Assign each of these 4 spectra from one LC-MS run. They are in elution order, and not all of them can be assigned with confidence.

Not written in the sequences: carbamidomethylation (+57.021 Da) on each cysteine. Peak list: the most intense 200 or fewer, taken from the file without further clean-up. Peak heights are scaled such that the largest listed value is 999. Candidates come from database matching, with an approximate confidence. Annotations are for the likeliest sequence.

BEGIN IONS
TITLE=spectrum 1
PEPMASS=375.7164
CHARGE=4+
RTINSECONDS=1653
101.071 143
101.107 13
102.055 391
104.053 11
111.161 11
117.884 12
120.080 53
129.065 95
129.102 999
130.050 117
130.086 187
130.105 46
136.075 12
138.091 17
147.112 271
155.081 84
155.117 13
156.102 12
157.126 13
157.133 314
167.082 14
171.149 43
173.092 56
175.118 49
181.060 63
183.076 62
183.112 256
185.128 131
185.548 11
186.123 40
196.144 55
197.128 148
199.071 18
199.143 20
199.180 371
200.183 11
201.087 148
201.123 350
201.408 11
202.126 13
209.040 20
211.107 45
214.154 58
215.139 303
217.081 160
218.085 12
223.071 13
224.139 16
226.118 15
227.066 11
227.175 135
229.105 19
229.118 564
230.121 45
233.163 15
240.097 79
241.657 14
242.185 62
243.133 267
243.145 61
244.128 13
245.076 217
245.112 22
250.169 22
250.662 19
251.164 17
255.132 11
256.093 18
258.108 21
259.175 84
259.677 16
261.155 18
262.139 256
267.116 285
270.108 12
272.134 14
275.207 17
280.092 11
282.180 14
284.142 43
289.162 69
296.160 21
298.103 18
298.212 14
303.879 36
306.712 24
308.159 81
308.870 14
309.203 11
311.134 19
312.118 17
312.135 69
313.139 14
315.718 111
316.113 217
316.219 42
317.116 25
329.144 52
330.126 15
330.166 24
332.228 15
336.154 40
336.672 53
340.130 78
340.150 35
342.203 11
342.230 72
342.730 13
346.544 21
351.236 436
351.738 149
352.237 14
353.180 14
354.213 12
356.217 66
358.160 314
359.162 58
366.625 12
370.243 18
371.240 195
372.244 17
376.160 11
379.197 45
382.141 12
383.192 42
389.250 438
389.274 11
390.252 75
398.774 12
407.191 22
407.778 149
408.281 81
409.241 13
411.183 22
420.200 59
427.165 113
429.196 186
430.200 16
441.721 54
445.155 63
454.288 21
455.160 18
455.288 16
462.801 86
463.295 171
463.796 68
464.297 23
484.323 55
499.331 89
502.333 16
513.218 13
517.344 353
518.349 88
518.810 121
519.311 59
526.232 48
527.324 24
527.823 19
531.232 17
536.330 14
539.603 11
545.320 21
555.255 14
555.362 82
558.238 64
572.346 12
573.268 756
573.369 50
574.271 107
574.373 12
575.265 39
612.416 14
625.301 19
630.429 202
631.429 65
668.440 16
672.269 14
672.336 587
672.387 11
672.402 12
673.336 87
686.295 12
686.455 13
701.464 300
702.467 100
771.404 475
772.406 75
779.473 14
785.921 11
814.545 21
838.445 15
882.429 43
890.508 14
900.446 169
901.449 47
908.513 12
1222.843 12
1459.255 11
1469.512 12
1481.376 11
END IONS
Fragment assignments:
y1: 147.11
y2: 275.21
y3: 332.23
y4: 389.25
y5: 517.34
y5 2+: 259.18
y6: 630.43
y6 2+: 315.72
y7: 701.46
y7 2+: 351.24
y8: 814.55
y8 2+: 407.78
y10 2+: 536.33
b2: 229.12
b3: 358.16
b4: 429.20
b5: 558.24
b6: 686.30
y1-H2O: 129.10
y1-NH3: 130.09
y4-H2O: 371.24
y5-NH3 2+: 250.66
y9-NH3 2+: 463.30
y10-H2O 2+: 527.32
b2-H2O: 211.11
b3-H2O: 340.15
b4-H2O: 411.18
a2: 201.12
a3: 330.17
KGG internal: 243.15
DEA-H2O internal: 298.10
LAL internal: 298.21
AEQ-H2O internal: 311.13
EAE-H2O internal: 312.12
DEA internal: 316.11
AEQ internal: 329.14
EAE internal: 330.13
ALKG internal: 370.24
DEAE internal: 445.16
immonium Q: 101.07
immonium K: 101.11
immonium E: 102.06
y1-H2O isotope: 130.11
a2 isotope: 202.13
b2 isotope: 230.12
y5 2+ isotope: 259.68
y6 2+ isotope: 316.22
DEA internal isotope: 317.12
y7 2+ isotope: 351.74
y7 2+ 2nd isotope: 352.24
b3 isotope: 359.16
y4-H2O isotope: 372.24
y4 isotope: 390.25
y8 2+ isotope: 408.28
b4 isotope: 430.20
y9-NH3 2+ isotope: 463.80
y9-NH3 2+ 2nd isotope: 464.30
y5 isotope: 518.35
y10-H2O 2+ isotope: 527.82
y6 isotope: 631.43
y7 isotope: 702.47
Proposed peptide: LDEAEQLALKGGKK
Certainty: 50%
Alternative assignments: LDEAEQIALKGGKK (prob. 50%)
These differ only by I and L, which have the same mass.
Measured neutral mass: 1498.836 Da

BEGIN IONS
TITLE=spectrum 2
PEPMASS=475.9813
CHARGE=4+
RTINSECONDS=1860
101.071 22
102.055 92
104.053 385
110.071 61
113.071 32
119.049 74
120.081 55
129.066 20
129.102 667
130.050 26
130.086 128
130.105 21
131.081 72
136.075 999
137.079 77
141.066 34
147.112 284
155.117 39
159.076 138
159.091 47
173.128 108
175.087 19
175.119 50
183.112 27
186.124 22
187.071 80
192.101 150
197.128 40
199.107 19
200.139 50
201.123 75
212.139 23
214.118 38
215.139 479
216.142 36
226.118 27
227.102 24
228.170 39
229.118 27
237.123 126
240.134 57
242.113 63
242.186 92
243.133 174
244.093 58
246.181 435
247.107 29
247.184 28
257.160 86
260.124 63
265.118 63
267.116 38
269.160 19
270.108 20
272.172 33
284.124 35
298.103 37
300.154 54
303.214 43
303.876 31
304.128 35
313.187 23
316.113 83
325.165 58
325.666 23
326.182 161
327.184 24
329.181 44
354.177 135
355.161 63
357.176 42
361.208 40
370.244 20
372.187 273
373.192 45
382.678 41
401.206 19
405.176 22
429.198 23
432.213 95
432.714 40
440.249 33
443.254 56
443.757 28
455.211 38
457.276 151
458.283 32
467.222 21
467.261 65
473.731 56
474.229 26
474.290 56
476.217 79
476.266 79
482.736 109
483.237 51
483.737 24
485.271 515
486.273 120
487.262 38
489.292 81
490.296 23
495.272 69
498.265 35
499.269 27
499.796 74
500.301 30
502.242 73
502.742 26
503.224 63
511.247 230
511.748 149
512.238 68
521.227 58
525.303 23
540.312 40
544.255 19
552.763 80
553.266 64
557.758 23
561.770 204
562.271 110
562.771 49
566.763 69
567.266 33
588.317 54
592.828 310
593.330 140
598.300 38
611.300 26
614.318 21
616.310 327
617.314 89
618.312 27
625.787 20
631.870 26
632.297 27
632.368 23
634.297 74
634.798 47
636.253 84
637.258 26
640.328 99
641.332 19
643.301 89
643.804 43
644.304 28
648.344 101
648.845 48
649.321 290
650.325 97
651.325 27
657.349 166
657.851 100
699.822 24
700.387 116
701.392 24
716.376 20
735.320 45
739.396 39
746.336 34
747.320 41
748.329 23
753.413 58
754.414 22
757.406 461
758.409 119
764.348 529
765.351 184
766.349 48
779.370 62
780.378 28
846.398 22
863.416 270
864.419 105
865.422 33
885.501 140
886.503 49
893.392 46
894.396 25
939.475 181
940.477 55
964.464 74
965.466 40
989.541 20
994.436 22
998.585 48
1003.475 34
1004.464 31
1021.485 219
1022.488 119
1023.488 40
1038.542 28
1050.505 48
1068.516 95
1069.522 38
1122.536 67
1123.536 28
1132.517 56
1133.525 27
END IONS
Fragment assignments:
y1: 147.11
y2: 303.21
y3: 489.29
y4: 649.32
y4 2+: 325.17
y5: 764.35
y5 2+: 382.68
y6: 863.42
y6 2+: 432.21
y7: 964.46
y7 2+: 482.74
y8: 1021.49
y8 2+: 511.25
y9: 1122.54
y9 2+: 561.77
y10 2+: 643.30
b2: 186.12
b3: 257.16
b4: 372.19
b5: 485.27
b6: 616.31
b7: 779.37
y1-H2O: 129.10
y1-NH3: 130.09
y4-NH3: 632.30
y5-H2O: 746.34
y5-NH3: 747.32
y6-NH3: 846.40
y7-H2O 2+: 473.73
y8-H2O: 1003.48
y8-NH3: 1004.46
y8-H2O 2+: 502.24
y9-H2O 2+: 552.76
y10-H2O 2+: 634.30
y11-H2O 2+: 699.82
b3-NH3: 240.13
b3-H2O 2+: 120.08
b4-H2O: 354.18
b4-NH3: 355.16
b5-H2O: 467.26
b6-H2O: 598.30
a5: 457.28
a6: 588.32
GA-CO internal: 101.07
GA internal: 129.07
TG-CO internal: 131.08
TG-H2O internal: 141.07
TG internal: 159.08
TV-CO internal: 173.13
TV-H2O internal: 183.11
AD internal: 187.07
TV internal: 201.12
DI internal: 229.12
YT-CO internal: 237.12
TGT-H2O internal: 242.11
GAD internal: 244.09
YT-H2O internal: 247.11
TGT internal: 260.12
YT internal: 265.12
GADI internal: 357.18
immonium M: 104.05
immonium Y: 136.08
immonium W: 159.09
y1-H2O isotope: 130.11
immonium Y isotope: 137.08
y4 2+ isotope: 325.67
b4 isotope: 373.19
y6 2+ isotope: 432.71
a5 isotope: 458.28
y7-H2O 2+ isotope: 474.23
y7 2+ isotope: 483.24
y7 2+ 2nd isotope: 483.74
b5 isotope: 486.27
y3 isotope: 490.30
y8-H2O 2+ isotope: 502.74
y8 2+ isotope: 511.75
y9-H2O 2+ isotope: 553.27
y9 2+ isotope: 562.27
y9 2+ 2nd isotope: 562.77
b6 isotope: 617.31
b6 2nd isotope: 618.31
y10-H2O 2+ isotope: 634.80
y10 2+ isotope: 643.80
y10 2+ 2nd isotope: 644.30
y4 isotope: 650.33
y4 2nd isotope: 651.33
y5-NH3 isotope: 748.33
y5 isotope: 765.35
y5 2nd isotope: 766.35
b7 isotope: 780.38
y6 isotope: 864.42
y6 2nd isotope: 865.42
y7 isotope: 965.47
y8 isotope: 1022.49
y8 2nd isotope: 1023.49
y9 isotope: 1123.54
Proposed peptide: KGADIMYTGTVDCWRK
Certainty: 99%
Alternative assignments: none
Share of listed intensity explained: 60%
Backbone bonds with an ion: 14 of 15
Measured neutral mass: 1899.896 Da
Probable co-eluting peptide: LEGELKGPELDVK [z=3] - b2 243.13, y2 246.18, b3 300.15, y3 361.21, b4 429.20, y4 474.29, y6 700.39, y7 757.41, y8 885.50, y9 998.59

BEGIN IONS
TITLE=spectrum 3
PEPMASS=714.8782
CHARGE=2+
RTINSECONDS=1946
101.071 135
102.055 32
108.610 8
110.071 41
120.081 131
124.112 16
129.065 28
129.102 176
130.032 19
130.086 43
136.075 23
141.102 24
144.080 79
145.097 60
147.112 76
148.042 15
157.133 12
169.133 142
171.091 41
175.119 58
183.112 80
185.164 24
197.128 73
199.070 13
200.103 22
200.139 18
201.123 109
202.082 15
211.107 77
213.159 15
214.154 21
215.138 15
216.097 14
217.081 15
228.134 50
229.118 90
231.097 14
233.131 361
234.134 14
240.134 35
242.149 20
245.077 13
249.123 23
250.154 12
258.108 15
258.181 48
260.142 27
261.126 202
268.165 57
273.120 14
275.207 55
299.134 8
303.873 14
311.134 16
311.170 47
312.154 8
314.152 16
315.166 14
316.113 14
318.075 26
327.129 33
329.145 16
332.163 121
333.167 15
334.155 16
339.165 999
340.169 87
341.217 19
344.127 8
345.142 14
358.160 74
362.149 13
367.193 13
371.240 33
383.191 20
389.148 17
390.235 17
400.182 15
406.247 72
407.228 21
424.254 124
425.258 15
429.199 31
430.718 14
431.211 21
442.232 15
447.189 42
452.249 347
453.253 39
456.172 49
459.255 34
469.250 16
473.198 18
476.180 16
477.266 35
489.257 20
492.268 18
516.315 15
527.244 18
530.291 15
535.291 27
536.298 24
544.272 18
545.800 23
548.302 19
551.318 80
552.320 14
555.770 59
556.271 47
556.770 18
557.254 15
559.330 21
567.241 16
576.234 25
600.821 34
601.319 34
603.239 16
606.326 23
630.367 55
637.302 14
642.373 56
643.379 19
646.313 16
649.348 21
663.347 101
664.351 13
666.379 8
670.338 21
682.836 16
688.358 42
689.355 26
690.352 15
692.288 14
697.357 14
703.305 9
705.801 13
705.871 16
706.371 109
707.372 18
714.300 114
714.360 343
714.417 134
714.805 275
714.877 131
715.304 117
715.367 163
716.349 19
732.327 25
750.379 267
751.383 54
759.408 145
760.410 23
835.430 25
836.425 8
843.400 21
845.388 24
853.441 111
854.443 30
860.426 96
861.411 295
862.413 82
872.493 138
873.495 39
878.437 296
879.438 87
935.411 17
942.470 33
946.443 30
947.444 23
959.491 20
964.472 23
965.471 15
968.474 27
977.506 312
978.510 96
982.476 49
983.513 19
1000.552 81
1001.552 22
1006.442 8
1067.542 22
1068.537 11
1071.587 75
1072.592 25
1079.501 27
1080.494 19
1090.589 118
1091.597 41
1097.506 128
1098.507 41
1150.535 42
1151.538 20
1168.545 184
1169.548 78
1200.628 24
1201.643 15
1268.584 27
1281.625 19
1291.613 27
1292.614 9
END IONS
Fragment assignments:
y1: 175.12
y5: 559.33
y6: 630.37
y7: 759.41
y8: 872.49
y9: 1000.55
y10: 1071.59
y11: 1200.63
y11 2+: 600.82
b2: 229.12
b3: 358.16
b4: 429.20
b5: 557.25
b6: 670.34
y9-NH3 2+: 492.27
b2-H2O: 211.11
a2: 201.12
p-H2O 2+: 705.87
p 2+: 714.88
immonium Q: 101.07
immonium E: 102.06
y11 2+ isotope: 601.32
y7 isotope: 760.41
y8 isotope: 873.50
y9 isotope: 1001.55
y10 isotope: 1072.59
Proposed peptide: DLEAQIEAANKAR
Certainty: 90%
Alternative assignments: none
Share of listed intensity explained: 13%
Backbone bonds with an ion: 8 of 12
Taxon: Homo sapiens
Measured neutral mass: 1427.742 Da

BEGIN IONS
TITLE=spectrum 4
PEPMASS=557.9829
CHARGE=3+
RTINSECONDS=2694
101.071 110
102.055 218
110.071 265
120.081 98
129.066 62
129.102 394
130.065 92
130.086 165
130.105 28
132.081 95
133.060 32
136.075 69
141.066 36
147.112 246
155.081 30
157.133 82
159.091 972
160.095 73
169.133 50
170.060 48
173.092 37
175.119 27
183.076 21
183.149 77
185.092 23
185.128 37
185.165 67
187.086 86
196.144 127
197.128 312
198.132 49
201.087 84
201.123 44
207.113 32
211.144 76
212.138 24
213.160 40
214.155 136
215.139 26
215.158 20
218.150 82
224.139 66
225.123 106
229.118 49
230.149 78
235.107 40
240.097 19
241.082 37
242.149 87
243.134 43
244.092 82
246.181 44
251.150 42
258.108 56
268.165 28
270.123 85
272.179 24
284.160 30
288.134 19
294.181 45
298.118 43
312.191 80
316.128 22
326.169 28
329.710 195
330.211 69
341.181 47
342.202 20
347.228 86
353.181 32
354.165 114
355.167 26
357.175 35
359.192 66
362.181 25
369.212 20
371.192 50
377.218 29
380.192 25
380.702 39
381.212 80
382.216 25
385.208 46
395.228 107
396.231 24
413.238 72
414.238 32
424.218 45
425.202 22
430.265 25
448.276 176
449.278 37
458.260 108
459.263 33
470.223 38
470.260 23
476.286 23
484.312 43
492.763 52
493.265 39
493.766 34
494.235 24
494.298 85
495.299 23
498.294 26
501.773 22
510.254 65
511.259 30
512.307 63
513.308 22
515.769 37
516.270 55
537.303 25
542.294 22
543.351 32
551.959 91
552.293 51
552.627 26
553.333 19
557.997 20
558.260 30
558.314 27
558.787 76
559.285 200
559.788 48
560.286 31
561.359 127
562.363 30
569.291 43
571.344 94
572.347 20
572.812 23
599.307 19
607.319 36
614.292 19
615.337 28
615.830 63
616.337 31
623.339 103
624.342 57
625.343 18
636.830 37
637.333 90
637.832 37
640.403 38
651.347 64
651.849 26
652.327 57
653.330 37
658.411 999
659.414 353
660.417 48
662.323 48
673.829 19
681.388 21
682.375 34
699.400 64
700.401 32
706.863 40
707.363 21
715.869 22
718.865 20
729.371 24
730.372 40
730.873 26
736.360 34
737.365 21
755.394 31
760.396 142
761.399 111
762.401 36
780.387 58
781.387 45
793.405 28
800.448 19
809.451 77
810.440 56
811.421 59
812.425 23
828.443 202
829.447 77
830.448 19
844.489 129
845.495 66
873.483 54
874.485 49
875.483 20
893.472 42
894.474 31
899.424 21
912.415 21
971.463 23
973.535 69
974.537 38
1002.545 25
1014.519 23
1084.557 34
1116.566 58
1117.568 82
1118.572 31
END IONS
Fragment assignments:
y1: 147.11
y2: 246.18
y3: 347.23
y4: 448.28
y5: 561.36
y6: 658.41
y6 2+: 329.71
y7: 844.49
y8: 973.54
b2: 230.15
b3: 359.19
b4: 458.26
b5: 571.34
b6: 699.40
b7: 828.44
b8: 1014.52
y1-H2O: 129.10
y1-NH3: 130.09
y4-H2O: 430.27
y5-H2O: 543.35
y5-H2O 2+: 272.18
y6-H2O: 640.40
y9-NH3: 1084.56
y9-H2O 2+: 542.29
b2-H2O: 212.14
b3-H2O: 341.18
b5-H2O: 553.33
b6-H2O: 681.39
b6-NH3: 682.38
b7-H2O: 810.44
b7-NH3: 811.42
a7: 800.45
PL-CO internal: 183.15
VL-CO internal: 185.17
LT-H2O internal: 197.13
TV internal: 201.12
PL internal: 211.14
VL internal: 213.16
LQ-CO internal: 214.16
LT internal: 215.14
EV internal: 229.12
QE-H2O internal: 240.10
LQ internal: 242.15
QE internal: 258.11
EW-CO internal: 288.13
PLT-H2O internal: 294.18
EW-H2O internal: 298.12
PLT internal: 312.19
EW internal: 316.13
EVL internal: 342.20
LQE-H2O internal: 353.18
LQE internal: 371.19
PLTT internal: 413.24
EVLQ internal: 470.26
PLTTV internal: 512.31
immonium Q: 101.07
immonium E: 102.06
immonium W: 159.09
y1-H2O isotope: 130.11
immonium W isotope: 160.10
LT-H2O internal isotope: 198.13
LQ-CO internal isotope: 215.16
y6 2+ isotope: 330.21
PLTT internal isotope: 414.24
y4 isotope: 449.28
b4 isotope: 459.26
PLTTV internal isotope: 513.31
y5 isotope: 562.36
b5 isotope: 572.35
y6 isotope: 659.41
y6 2nd isotope: 660.42
b6 isotope: 700.40
b7-NH3 isotope: 812.43
b7 isotope: 829.45
b7 2nd isotope: 830.45
y7 isotope: 845.50
y8 isotope: 974.54
Proposed peptide: TKEVLQEWPLTTVK
Certainty: 99%
Alternative assignments: none
Share of listed intensity explained: 55%
Backbone bonds with an ion: 12 of 13
Taxon: Homo sapiens
Measured neutral mass: 1670.927 Da

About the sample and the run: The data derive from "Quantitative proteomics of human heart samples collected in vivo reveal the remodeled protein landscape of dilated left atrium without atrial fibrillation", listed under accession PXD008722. Source organism: Homo sapiens. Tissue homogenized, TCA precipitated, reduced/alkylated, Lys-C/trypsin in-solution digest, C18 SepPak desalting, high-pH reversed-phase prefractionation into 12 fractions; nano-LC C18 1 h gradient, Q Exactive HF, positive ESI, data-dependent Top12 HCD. Digestion: trypsin. The peptide ions were fragmented by HCD.